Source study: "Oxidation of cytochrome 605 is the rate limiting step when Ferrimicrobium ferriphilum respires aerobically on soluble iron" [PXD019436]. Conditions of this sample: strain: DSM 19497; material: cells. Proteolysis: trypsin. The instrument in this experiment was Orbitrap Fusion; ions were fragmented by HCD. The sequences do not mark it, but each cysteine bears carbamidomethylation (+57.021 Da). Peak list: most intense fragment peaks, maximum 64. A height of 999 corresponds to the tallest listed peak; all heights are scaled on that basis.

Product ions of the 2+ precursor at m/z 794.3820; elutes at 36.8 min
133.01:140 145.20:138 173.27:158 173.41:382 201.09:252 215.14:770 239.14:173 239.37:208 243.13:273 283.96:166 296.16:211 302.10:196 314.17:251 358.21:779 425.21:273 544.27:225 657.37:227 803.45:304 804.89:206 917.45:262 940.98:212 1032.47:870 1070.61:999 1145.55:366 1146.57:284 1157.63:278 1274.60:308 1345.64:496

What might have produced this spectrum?
EIAELDQ[Deamidated]MLADPNK (95%)

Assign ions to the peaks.
1032.47 (y_9), 358.21 (y_3), 215.14 (a_2), 1345.64 (y_12), 1145.55 (y_10), 1274.60 (y_11), 243.13 (b_2), 425.21 (b_4-H2O), 917.45 (y_8), 201.09 (AE internal), 314.17 (b_3), 657.37 (y_6), 544.27 (y_5), 296.16 (b_3-H2O)

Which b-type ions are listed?
b2 and b3.

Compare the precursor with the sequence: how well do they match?
By calculation the m/z is 794.3822, which means an error of -0.2 ppm.

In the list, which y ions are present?
y3, y5, y6, y8, y9, y10, y11 and y12.

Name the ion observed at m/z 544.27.
m/z 544.27 is labelled y_5, which refers to the last 5 residues (ADPNK), charge 1+.